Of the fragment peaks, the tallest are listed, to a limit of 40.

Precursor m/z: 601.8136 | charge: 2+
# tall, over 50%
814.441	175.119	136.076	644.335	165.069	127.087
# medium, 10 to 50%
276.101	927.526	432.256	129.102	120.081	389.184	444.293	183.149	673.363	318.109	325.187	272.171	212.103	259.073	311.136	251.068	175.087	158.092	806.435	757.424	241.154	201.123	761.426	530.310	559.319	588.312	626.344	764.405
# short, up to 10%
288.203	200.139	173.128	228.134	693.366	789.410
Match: M[Oxidation]QIGLPDTVGR
Probability: 99%
PTMs: oxidation on M1 | Error: +0.1 ppm | Share of listed intensity explained: 48% | Cleavages seen: 6 of 10 | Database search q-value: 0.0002 | Protein match: Vesicle-fusing ATPase (PTSG_11682, F2TYA0) | Protein's organism: Salpingoeca rosetta
Annotated peaks: 814.44 y8, 175.12 y1, 644.34 y6, 276.10 b2, 927.53 y9, 432.26 y4, 389.18 b3, 325.19 b3-CH4SO, 212.10 b2-CH4SO, 259.07 b2-NH3, 158.09 y1-NH3, 757.42 y7, 201.12 int TV, 173.13 int TV-CO

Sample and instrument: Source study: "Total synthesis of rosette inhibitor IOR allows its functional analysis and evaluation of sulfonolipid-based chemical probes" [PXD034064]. Digested with trypsin.